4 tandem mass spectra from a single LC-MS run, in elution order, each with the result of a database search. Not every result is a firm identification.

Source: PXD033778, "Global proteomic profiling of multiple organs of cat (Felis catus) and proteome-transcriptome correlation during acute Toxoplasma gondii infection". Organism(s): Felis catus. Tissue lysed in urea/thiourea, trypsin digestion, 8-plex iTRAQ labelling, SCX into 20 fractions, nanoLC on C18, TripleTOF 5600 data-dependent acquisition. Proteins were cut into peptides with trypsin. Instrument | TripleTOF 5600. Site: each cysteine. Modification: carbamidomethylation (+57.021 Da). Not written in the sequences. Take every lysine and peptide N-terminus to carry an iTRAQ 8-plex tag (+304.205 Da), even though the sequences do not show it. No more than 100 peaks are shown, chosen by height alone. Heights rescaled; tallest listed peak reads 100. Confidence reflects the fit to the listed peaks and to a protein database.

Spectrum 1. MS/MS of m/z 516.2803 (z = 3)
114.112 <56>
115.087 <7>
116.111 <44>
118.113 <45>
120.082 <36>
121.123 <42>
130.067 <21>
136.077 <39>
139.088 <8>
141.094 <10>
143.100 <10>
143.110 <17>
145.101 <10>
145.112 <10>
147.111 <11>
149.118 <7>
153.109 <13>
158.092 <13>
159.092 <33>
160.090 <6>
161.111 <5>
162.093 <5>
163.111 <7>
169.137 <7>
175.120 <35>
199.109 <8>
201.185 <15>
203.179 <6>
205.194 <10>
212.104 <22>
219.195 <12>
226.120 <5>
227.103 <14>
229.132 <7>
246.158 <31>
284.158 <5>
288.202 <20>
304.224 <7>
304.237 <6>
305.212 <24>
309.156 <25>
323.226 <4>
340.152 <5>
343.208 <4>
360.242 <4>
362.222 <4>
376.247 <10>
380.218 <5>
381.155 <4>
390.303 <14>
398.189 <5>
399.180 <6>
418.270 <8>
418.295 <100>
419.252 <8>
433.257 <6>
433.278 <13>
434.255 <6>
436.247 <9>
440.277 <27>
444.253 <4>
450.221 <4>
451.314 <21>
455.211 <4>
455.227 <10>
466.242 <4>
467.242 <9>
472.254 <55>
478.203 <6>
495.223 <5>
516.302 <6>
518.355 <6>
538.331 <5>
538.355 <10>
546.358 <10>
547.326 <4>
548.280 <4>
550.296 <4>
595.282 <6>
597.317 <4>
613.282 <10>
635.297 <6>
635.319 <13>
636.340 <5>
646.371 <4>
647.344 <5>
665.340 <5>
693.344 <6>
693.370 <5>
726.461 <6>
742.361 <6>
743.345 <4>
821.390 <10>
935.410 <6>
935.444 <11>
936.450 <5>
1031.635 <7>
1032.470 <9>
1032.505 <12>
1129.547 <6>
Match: IPPNWYPEAR (secure)
Formula: C66[13C]7H107N18[15N]O18 | Theoretical neutral mass: 1545.8247 Da | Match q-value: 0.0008
Explained peaks:
114.11	reporter ion
116.11	reporter ion
118.11	reporter ion
136.08	imm Y
158.09	y1-NH3+
159.09	imm W
175.12	y1+
229.13	y2-NH3+
246.16	y2+
305.21	whole tag
309.16	y5-H2O++
390.30	a1+
418.30	b1+
455.23	y4-NH3+
472.25	y4+
635.32	y5+
726.46	b4+
821.39	y6+
935.44	y7+
936.45	y7+ M+1
1032.51	y8+
1129.55	y9+

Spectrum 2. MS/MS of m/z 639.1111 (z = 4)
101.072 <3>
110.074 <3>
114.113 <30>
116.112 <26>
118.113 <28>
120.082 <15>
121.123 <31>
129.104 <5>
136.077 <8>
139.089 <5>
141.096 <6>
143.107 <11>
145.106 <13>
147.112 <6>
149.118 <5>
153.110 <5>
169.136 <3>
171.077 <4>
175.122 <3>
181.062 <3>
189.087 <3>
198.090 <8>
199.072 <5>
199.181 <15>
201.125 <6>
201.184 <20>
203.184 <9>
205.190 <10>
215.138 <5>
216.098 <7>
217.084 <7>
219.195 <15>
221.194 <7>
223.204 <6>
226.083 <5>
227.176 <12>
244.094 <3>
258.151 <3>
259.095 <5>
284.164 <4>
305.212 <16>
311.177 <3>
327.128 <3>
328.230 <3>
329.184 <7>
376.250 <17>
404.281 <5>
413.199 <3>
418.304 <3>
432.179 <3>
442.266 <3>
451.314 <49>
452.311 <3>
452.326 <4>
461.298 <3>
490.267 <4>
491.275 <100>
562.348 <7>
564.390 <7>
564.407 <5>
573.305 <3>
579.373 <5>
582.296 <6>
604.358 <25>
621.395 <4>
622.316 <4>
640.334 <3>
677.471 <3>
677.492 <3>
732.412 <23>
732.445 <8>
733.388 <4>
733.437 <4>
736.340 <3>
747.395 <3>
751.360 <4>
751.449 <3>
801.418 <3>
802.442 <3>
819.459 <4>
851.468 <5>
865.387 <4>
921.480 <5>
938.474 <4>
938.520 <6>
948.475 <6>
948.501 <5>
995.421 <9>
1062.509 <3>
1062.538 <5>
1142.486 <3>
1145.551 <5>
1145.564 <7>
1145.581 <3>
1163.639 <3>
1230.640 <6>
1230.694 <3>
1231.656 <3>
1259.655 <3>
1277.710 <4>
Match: ADLQSENTLLILSTGNQK (secure)
Formula: C96[13C]14H189N29[15N]2O37 | Theoretical neutral mass: 2552.4271 Da | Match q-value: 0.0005
Explained peaks:
101.07	imm Q
114.11	reporter ion
116.11	reporter ion
118.11	reporter ion
305.21	whole tag
329.18	int(LQS)
376.25	b1+
442.27	int(NTLL)
451.31	y1+
491.28	b2+
562.35	y2-NH3+
579.37	y2+
604.36	b3+
732.41	b4+
819.46	b5+
921.48	y6-NH3+
938.52	y6+
948.50	b6+
1062.54	b7+
1145.58	b8-H2O+
1259.66	b9-NH3+

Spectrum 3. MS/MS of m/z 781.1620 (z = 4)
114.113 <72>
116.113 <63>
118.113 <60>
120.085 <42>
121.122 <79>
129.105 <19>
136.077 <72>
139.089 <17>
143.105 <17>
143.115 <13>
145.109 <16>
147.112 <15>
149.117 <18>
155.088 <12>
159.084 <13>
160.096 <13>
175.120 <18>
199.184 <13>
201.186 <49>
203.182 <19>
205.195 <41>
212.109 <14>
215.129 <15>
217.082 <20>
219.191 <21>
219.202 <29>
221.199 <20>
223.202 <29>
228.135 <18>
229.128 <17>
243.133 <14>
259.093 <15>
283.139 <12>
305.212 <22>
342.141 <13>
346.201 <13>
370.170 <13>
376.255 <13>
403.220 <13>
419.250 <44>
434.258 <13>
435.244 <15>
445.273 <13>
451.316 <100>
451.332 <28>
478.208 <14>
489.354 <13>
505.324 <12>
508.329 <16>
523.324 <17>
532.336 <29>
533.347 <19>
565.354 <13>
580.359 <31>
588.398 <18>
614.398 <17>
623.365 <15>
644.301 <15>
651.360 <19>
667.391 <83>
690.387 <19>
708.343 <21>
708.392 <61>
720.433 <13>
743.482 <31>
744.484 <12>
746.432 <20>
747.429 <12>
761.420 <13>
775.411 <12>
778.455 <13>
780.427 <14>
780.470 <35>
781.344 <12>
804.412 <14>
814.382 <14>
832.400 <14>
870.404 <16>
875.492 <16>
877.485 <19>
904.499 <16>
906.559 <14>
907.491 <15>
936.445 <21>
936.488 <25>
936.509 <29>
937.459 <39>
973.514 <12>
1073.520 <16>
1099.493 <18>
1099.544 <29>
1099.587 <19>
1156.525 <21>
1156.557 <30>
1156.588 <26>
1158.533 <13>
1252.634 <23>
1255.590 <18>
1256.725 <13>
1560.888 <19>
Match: GTTSGPMYGPGQSSFLNIELISEK (probable)
Formula: C124[13C]14H221N33[15N]2O44S | Theoretical neutral mass: 3120.6263 Da | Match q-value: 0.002
Explained peaks:
114.11	reporter ion
116.11	reporter ion
118.11	reporter ion
121.12	reporter ion
136.08	imm Y
283.14	int(PGQ)
305.21	whole tag
370.17	int(PGQS)
445.27	b2-H2O+
451.32	y1+
580.36	y2+
623.37	a4+
651.36	b4+
667.39	y3+
708.39	b5+
746.43	y10-H2O++
936.49	b7+
1099.54	b8+
1156.56	b9+

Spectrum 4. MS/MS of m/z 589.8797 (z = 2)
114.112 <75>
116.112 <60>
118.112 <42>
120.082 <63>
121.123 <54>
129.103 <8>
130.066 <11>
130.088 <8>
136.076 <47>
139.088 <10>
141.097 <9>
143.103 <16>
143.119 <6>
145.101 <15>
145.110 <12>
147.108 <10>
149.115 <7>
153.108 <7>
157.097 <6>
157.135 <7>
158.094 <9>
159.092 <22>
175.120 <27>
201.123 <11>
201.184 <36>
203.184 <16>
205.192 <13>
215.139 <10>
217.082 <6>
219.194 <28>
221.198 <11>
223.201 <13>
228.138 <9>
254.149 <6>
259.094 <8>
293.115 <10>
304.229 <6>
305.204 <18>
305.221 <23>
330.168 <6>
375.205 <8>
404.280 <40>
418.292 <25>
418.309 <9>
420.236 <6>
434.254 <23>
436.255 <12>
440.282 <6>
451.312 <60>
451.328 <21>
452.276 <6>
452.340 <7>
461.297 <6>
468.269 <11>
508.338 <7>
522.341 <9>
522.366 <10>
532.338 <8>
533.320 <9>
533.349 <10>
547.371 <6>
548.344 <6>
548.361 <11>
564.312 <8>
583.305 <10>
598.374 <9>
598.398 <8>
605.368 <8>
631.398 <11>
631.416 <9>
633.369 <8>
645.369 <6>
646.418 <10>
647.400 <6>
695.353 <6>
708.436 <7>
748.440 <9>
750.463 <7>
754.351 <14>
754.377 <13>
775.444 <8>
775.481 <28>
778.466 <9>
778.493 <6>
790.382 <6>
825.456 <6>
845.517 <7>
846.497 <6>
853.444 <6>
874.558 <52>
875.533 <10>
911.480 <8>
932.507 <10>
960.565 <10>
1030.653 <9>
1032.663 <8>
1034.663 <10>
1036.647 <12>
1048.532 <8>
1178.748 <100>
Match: VLNFLLR (favoured); VLNFLIR (outside chance)
Explained peaks (best match):
114.11	reporter ion
116.11	reporter ion
118.11	reporter ion
121.12	reporter ion
158.09	y1-NH3+
175.12	y1+
404.28	b1+
548.36	y4+
631.42	b3+
645.37	y5-NH3+
775.48	y6+
778.47	b4+